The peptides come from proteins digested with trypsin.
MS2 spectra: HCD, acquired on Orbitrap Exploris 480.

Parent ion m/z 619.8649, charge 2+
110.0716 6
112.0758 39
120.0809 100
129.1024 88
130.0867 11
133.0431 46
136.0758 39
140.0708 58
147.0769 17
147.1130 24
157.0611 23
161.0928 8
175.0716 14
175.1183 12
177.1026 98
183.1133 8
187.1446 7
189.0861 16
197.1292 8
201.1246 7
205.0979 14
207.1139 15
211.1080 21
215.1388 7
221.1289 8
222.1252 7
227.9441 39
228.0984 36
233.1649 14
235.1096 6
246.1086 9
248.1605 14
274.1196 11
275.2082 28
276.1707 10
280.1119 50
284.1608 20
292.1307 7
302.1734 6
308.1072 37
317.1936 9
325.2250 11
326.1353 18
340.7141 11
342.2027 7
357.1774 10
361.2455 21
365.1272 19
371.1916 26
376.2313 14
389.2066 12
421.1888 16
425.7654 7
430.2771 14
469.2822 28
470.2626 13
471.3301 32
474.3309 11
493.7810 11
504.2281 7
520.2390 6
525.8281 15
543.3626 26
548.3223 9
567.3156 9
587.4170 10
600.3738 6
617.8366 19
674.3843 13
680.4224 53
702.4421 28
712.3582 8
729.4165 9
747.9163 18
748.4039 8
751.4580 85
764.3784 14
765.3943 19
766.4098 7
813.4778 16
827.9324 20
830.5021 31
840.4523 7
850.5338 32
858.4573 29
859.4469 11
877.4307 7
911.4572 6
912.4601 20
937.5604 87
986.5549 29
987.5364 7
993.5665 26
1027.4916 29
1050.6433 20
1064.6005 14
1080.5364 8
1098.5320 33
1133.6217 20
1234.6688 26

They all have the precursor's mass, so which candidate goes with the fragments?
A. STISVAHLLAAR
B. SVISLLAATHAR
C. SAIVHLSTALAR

The peptide is STISVAHLLAAR (A). b and y ions with a match: 19 for A, 3 for B and 4 for C.

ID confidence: 99%
What each peak is: 175.1183 -> y1; 317.1936 -> y3; 430.2771 -> y4; 543.3626 -> y5; 680.4224 -> y6; 340.7141 -> y6^2; 751.4580 -> y7; 376.2313 -> y7^2; 850.5338 -> y8; 425.7654 -> y8^2; 937.5604 -> y9; 469.2822 -> y9^2; 1050.6433 -> y10; 525.8281 -> y10^2; 189.0861 -> b2; 302.1734 -> b3; 389.2066 -> b4; 993.5665 -> b10; 1064.6005 -> b11; 284.1608 -> b3-18; 371.1916 -> b4-18; 470.2626 -> b5-18; 161.0928 -> a2; 110.0716 -> imm. H
Looks chimeric with: GFC[Carbamidomethyl]FITFKEEEPVKK, 3+, precursor 620.32. Ions: 147.1130 -> y1; 205.0979 -> b2; 275.2082 -> y2; 365.1272 -> b3; 471.3301 -> y4; 600.3738 -> y5; 729.4165 -> y6; 858.4573 -> y7; 986.5549 -> y8; 1133.6217 -> y9; 1234.6688 -> y10